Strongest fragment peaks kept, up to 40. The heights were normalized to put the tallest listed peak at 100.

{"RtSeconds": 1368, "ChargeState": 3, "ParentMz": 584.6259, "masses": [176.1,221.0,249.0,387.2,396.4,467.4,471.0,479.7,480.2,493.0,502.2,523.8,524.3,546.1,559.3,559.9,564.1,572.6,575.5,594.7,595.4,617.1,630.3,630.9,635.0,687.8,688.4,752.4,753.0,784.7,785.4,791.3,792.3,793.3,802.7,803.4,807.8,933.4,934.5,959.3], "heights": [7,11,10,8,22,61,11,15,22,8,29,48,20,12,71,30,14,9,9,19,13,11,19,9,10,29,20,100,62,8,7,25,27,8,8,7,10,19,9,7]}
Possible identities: {"FTEDAAALPAAAVHPDR": "99%"}
Modifications: none | Elemental formula: C77H118N22O25 | Intensity explained: 61% | Residues whose order the peaks leave open: P9-V13, P15-R17
Assignments: 221.0 = a_2, 249.0 = b_2, 387.2 = y_3, 467.4 = y_9²⁺, 493.0 = b_4, 502.2 = y_15³⁺, 523.8 = y_10²⁺, 524.3 = y_4, 546.1 = b_5-H2O, 559.3 = y_11²⁺, 564.1 = b_5, 594.7 = y_12²⁺, 617.1 = b_6-H2O, 630.3 = y_13²⁺, 635.0 = b_6, 687.8 = y_14²⁺, 752.4 = y_15²⁺, 802.7 = y_16²⁺, 933.4 = y_9, 934.5 = y_9 isotope

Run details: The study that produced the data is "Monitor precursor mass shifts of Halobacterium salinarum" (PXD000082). Species in the dataset: Halobacterium salinarum and Homo sapiens. Recorded for this sample: strain: NRC-1; material: gas vesicle-depleted cell lysate; medium: complex Halobacterium medium with trace metals (CM+). Protein cleavage by trypsin. Spectra from LTQ Orbitrap, fragmentation method CID. Low-resolution MS/MS; allow 0.5 m/z on fragment masses.